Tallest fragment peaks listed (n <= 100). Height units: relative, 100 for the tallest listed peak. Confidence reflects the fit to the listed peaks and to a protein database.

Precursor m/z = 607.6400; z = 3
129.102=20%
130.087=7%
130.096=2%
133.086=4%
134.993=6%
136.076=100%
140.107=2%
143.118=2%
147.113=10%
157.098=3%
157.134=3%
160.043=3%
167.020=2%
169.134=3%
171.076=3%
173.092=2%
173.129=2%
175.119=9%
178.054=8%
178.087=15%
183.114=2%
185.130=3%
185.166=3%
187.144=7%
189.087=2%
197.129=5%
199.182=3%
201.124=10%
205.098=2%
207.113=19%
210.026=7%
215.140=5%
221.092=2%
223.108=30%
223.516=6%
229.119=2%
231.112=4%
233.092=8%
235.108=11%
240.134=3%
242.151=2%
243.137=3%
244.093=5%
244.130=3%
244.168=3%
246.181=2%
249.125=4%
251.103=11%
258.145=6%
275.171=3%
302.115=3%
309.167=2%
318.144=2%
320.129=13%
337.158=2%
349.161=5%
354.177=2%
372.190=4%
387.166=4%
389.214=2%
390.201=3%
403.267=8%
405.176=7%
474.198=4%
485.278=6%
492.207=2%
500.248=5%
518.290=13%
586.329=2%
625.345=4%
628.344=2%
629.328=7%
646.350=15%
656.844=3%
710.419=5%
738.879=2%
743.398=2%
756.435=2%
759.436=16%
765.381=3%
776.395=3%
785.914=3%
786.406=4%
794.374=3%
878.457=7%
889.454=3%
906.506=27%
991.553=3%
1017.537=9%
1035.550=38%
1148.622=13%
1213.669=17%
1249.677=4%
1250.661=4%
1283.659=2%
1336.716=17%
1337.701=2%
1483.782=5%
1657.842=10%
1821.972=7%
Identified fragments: {"y(1)": 147.113, "y(2)": 275.171, "y(3)": 403.267, "y(4)": 518.290, "y(5)": 646.350, "y(6)": 759.436, "y(7)": 906.506, "y(8)": 1035.550, "y(9)": 1148.622, "y(10)": 1249.677, "y(10)^2+": 625.345, "y(11)": 1336.716, "y(12)": 1483.782, "y(13)^2+": 785.914, "y(14)": 1657.842, "b(2)": 251.103, "y(1)-H2O": 129.102, "y(1)-NH3": 130.087, "y(2)-NH3": 258.145, "y(5)-H2O": 628.344, "y(5)-NH3": 629.328, "y(8)-H2O": 1017.537, "b(2)-H2O": 233.092, "b(3)-H2O": 320.129, "a(2)": 223.108, "internal-ST-H2O": 171.076, "internal-TI-CO": 187.144, "internal-ST": 189.087, "internal-TI-H2O": 197.129, "internal-SF-CO": 207.113, "internal-TI": 215.140, "internal-SF": 235.108, "internal-LQ": 242.151, "internal-QD": 244.093, "internal-DK": 244.130, "internal-QDK": 372.190, "internal-IEF": 390.201, "internal-QDKQ": 500.248, "Imm-Y": 136.076}
Proposed peptide: YSSFSTIEFLQDKQK (99%)
Modifications: none | Chemical formula: C83H125N19O27 | Monoisotopic mass: 1819.8992 Da | Intensity explained: 66% | Bond coverage: 14 of 14 | Taxon: Saccharomyces cerevisiae | Measured neutral mass: 1819.898 Da | Order not fixed by the main ion series: none

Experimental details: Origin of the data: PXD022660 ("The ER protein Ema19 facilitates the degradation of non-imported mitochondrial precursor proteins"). Organisms in this study: Chlamydomonas reinhardtii and Saccharomyces cerevisiae. Experimental condition: material: cell lysate; medium: full medium with 2% glucose; extract: GFP-Trap co-immunoprecipitation, on-bead tryptic digest. Enzymatic digestion was performed using trypsin. Acquisition was done on Q Exactive HF. Fragments with a clear isotope pattern were recalculated as singly charged ions.